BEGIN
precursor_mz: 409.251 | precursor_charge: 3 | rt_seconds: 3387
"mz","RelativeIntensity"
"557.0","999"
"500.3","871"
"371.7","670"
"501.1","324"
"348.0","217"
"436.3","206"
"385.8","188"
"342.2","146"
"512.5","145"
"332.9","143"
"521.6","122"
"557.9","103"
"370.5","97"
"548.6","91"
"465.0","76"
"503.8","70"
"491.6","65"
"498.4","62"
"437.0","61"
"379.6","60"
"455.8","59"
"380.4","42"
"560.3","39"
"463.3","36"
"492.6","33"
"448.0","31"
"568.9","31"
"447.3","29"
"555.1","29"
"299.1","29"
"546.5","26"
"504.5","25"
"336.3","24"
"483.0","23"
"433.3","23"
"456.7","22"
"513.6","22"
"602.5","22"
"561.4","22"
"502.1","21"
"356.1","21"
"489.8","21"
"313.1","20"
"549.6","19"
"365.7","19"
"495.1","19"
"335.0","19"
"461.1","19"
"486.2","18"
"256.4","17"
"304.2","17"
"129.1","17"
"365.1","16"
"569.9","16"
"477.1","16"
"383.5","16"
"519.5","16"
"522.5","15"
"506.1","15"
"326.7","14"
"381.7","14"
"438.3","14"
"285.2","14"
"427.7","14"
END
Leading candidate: [+42.0106]-ALKRINRELA
Posterior probability: 99%
Modifications: acetylation on the N-terminus
Bond coverage: 6 of 9
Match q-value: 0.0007
Order not shown by the fragments: R4-I5, N6-E8
Fragment matches: 342.2 is b8+++, 371.7 is y9+++, 436.3 is y7++, 500.3 is y8++, 512.5 is b8++, 557.0 is y9++, 568.9 is b9++, 602.5 is y5

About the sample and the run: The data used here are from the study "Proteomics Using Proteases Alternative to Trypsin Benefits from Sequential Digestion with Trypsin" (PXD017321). The sample was sourced from Schizosaccharomyces pombe OY26. Conditions of this sample: strain: oy26; material: whole cell lysate; extract: in-gel digest with AspN. The protein sample was treated with Asp-N for digestion. MS2 spectra: CID, acquired on LTQ Orbitrap Elite. Fragment masses are of low resolution, good to about 0.5 m/z.